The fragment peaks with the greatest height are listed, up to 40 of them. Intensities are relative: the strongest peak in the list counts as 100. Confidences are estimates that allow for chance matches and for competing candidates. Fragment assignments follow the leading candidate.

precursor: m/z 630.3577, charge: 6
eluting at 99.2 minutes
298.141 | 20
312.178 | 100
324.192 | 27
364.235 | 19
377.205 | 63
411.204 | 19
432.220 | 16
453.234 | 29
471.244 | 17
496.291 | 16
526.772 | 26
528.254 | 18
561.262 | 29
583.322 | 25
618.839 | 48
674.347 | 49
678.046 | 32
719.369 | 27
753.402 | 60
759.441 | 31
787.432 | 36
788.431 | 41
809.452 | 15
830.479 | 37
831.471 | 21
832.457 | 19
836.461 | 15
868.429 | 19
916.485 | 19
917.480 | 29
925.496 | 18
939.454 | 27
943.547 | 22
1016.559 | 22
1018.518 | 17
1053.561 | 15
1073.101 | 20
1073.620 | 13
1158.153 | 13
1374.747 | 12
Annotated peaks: {"312.178": "y2", "364.235": "b3", "377.205": "y6²⁺", "528.254": "y4", "583.322": "y10²⁺", "618.839": "y11²⁺", "753.402": "y6", "830.479": "b7-H2O", "868.429": "y7"}
Sequence: LLHIEELRELQTKINEAIVAVQAIIADPKTDHR
Probability correct: 90%
Next best: none close
Mods: none
Molecular formula: C167H282N48O51
Theoretical neutral mass: 3776.0949 Da
Matched intensity: 35%
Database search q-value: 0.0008
From protein: RNA transcription, translation and transport factor protein (RTRAF, Q9CQE8)
Location: 206-238
Residues whose order the peaks leave open: L1-H3, I4-Q22, I24-A26, P28-K29, T30-D31, H32-R33

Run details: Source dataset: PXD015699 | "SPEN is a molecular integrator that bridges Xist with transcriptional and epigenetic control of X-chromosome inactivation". The sample originates from Mus musculus. Experimental condition: material: nuclear extract; extract: GFP-trap immunoprecipitate. Proteins were proteolysed with trypsin. MS2 spectra: HCD, acquired on Q Exactive HF-X.